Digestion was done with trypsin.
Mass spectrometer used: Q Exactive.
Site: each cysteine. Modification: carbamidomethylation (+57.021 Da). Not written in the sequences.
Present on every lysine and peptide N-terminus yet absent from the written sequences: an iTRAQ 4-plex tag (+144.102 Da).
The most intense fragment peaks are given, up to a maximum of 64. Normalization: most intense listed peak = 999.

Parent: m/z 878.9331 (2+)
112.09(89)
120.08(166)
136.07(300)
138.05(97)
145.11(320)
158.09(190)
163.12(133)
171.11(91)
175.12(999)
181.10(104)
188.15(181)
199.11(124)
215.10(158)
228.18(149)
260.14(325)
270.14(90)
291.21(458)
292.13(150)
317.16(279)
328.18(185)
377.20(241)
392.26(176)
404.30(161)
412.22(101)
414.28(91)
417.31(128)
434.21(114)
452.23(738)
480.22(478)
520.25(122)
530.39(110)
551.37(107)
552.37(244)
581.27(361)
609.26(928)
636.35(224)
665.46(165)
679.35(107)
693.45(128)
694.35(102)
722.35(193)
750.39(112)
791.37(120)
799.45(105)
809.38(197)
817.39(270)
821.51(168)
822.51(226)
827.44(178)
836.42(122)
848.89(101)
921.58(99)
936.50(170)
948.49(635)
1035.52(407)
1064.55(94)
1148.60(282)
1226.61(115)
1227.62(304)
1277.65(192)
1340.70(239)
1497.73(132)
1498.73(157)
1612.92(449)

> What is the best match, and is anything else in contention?
N[Deamidated]GYELSPTAAANFTR (99%)

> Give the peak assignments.
112.09	immonium R-NH3
120.08	immonium F
136.07	immonium Y
145.11	cleaved tag
158.09	y1-NH3
171.11	internal PT-CO
175.12	y1
181.10	internal PT-H2O
199.11	internal PT
260.14	b1
270.14	internal PTA
317.16	b2
412.22	internal PTAAA
452.23	a3
480.22	b3
520.25	y4-NH3
581.27	a4
609.26	b4
679.35	y6
694.35	a5
722.35	b5
750.39	y7
791.37	b6-H2O
809.38	b6
948.49	y9
1035.52	y10
1148.60	y11
1277.65	y12
1497.73	y14
1498.73	y14 iso1

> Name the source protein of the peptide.
Proteasome subunit beta type-2 (Psmb2, Q9R1P3), residues 71 to 85.